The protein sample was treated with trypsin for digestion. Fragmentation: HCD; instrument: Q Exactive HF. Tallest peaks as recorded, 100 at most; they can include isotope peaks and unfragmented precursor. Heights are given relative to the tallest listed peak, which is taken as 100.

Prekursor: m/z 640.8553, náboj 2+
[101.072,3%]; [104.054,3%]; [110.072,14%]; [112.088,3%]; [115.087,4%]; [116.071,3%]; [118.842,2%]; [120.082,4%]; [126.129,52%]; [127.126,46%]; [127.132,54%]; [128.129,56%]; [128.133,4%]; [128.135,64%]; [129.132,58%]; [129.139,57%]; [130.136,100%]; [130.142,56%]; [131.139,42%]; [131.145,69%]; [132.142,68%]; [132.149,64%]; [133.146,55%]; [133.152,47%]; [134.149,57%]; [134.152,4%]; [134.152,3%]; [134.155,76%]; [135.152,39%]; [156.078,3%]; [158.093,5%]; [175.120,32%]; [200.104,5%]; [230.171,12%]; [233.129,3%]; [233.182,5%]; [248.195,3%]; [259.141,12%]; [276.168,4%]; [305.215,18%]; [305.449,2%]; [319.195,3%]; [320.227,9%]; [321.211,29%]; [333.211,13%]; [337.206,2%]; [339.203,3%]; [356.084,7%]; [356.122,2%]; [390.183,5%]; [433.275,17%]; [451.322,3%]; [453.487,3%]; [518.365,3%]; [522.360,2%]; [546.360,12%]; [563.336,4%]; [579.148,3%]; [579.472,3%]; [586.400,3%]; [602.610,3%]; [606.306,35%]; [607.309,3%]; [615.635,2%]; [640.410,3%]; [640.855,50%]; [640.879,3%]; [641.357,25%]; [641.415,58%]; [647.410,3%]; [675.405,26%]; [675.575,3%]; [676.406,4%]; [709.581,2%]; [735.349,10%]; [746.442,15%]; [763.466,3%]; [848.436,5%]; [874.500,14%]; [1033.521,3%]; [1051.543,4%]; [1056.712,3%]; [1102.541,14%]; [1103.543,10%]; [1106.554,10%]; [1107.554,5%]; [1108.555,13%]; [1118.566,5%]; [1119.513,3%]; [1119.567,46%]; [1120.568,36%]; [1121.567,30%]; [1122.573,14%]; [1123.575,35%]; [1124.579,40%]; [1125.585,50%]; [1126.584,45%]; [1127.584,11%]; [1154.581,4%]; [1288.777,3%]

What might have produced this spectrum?
(+304.21)-QIEAQMTR (prob. 99%)

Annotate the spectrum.
175.120 is y1+; 276.168 is y2+; 606.306 is y5+; 735.349 is y6+; 848.436 is y7+; 433.275 is b1+; 546.360 is b2+; 675.405 is b3+; 746.442 is b4+; 874.500 is b5+; 158.093 is y1-NH3+; 259.141 is y2-NH3+; 390.183 is y3-NH3+; 518.365 is a2+; 647.410 is a3+; 640.855 is parent++; 101.072 is Imm-Q; 104.054 is Imm-M; 112.088 is Imm-R-NH3; 305.215 is tag ion; 126.129 is reporter ion; 127.126 is reporter ion; 127.132 is reporter ion; 128.129 is reporter ion; 128.133 is reporter ion; 128.135 is reporter ion; 129.132 is reporter ion; 129.139 is reporter ion; 130.136 is reporter ion; 130.142 is reporter ion; 131.139 is reporter ion; 131.145 is reporter ion; 132.142 is reporter ion; 132.149 is reporter ion; 133.146 is reporter ion; 133.152 is reporter ion; 134.149 is reporter ion; 134.152 is reporter ion; 134.152 is reporter ion; 134.155 is reporter ion; 135.152 is reporter ion; 607.309 is y5+ 13C; 641.357 is parent++ 13C; 676.406 is b3+ 13C

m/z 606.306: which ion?
That's y5+ at m/z 606.306, in other words the last 5 residues (AQMTR), charge 1+.

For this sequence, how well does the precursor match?
Theory gives m/z 640.8512; the error is then +6.3 ppm.

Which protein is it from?
Protein mono-ADP-ribosyltransferase PARP4 (Parp4, E9PYK3), residues 1031 to 1038.

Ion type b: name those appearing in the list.
b1, b2, b3, b4 and b5.